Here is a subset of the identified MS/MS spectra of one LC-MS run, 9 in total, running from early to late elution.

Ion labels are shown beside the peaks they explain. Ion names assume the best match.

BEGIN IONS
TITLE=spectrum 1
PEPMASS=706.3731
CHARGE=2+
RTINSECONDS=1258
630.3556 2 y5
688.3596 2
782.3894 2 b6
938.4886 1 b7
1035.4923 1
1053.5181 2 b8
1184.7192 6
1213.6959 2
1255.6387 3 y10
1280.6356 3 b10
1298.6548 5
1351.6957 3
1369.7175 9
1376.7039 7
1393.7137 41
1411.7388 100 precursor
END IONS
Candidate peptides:
1. RPREQDRDVQL	fairly high, 90%
Calculated mass: 1410.7328 Da | Protein: tRNA 2'-phosphotransferase 1 (TRPT1, Q86TN4)

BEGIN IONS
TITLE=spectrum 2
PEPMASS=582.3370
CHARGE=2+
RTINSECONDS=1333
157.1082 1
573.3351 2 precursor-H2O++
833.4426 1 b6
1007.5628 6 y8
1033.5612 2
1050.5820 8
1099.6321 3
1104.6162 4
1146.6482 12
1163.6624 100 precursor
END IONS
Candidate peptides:
1. RPYYPRKAL	fairly high, 90%
Calculated mass: 1162.6611 Da | Protein: DNA dC->dU-editing enzyme APOBEC-3H (APOBEC3H, Q6NTF7)

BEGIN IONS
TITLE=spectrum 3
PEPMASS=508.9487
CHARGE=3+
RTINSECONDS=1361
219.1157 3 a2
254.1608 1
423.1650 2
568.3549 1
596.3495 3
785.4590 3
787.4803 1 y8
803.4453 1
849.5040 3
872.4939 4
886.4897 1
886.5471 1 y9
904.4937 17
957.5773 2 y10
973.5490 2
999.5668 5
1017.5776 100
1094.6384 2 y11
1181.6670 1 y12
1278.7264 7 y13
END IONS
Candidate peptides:
1. M(+15.99)VPSHAVVARTVGGK	fairly high, 90%
Calculated mass: 1523.8242 Da | Protein: Serotransferrin (TF, Q29443)

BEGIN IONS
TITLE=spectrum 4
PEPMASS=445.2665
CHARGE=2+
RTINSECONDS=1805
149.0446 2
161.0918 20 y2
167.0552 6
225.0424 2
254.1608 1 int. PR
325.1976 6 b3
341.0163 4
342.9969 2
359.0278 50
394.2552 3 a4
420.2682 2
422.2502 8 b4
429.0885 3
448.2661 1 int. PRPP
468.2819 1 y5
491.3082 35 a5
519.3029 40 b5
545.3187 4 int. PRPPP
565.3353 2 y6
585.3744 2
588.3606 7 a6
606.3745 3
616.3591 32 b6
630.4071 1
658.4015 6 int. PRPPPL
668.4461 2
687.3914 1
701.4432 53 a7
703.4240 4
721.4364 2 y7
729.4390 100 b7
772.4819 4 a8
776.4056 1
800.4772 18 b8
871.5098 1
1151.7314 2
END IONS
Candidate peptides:
1. APRPPPLAA	high, 98%
Calculated mass: 888.5181 Da | Protein: LON peptidase N-terminal domain and RING finger protein 1 (LONRF1, Q17RB8)

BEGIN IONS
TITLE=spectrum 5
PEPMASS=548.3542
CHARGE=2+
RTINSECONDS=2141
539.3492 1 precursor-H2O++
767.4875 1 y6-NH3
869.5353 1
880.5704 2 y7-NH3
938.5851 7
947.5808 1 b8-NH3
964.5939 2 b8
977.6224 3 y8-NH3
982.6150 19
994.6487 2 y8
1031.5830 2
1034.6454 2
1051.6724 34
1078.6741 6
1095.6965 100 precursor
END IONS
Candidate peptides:
1. TPLVRRLQL	fairly high, 90%
Calculated mass: 1094.6924 Da | Protein: SH3KBP1-binding protein 1 (SHKBP1, Q8TBC3)

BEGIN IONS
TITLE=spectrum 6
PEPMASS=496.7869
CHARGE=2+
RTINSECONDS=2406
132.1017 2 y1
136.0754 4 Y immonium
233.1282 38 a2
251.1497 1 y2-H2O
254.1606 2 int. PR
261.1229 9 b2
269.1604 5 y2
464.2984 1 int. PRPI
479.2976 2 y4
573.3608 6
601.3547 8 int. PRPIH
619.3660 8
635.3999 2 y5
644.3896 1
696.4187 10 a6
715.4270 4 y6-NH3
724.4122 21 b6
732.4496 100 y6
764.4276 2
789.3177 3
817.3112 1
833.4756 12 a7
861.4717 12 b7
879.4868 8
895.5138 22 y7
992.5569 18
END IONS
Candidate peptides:
1. PYPRPIHL	high, 99%
Calculated mass: 991.5603 Da | Protein: LYR motif-containing protein 1 (LYRM1, O43325)

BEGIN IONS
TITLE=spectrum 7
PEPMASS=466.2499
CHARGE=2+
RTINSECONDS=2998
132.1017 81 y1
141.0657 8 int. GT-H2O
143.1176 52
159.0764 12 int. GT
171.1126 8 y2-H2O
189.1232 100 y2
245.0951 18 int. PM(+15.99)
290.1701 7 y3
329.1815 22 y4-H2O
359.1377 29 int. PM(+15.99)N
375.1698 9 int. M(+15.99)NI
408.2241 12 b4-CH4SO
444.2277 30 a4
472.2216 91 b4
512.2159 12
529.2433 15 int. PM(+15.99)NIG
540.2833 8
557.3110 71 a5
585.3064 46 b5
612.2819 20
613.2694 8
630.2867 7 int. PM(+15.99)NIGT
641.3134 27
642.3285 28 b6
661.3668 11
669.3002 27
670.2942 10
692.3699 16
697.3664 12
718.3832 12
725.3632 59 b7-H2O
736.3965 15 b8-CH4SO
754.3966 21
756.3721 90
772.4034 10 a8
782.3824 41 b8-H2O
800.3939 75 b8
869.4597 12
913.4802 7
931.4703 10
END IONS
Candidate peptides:
1. IPM(+15.99)NIGTGL	high, 99%
Calculated mass: 930.4845 Da | Protein: DNA-directed RNA polymerase III subunit RPC1 (POLR3A, O14802)

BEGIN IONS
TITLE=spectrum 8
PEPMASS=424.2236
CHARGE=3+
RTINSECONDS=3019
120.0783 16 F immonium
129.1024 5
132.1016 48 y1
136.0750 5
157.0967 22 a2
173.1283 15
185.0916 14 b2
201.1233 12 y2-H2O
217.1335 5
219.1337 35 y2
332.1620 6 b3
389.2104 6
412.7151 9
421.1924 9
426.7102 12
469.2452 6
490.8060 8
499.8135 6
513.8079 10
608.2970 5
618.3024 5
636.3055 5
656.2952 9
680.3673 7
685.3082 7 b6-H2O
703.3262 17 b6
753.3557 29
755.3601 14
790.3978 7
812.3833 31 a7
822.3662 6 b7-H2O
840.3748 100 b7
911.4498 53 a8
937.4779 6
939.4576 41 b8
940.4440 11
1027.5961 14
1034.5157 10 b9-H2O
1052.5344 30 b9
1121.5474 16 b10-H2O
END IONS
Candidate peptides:
1. SPFSFHHVLSL	high, 99%
Calculated mass: 1269.6506 Da | Protein: Integrin beta-7 (ITGB7, P26010)

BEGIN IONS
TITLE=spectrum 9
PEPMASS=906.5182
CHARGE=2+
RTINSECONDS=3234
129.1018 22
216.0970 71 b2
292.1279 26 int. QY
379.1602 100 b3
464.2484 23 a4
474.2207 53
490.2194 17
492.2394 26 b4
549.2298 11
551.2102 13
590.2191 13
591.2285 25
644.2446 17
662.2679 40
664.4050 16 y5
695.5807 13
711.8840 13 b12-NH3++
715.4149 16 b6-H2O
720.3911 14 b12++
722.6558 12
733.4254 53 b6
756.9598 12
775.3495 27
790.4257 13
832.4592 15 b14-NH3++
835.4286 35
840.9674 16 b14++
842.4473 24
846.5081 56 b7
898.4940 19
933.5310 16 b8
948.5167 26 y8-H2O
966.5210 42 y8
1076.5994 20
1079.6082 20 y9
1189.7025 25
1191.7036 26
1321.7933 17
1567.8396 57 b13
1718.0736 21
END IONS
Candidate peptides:
1. SQYLKLLSSQKYQIL	high, 99%
Calculated mass: 1811.0193 Da | Protein: Lysosomal protective protein (CTSA, P10619)

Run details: The sample was prepared from Homo sapiens. Protease: none. The peptides were measured on Q Exactive.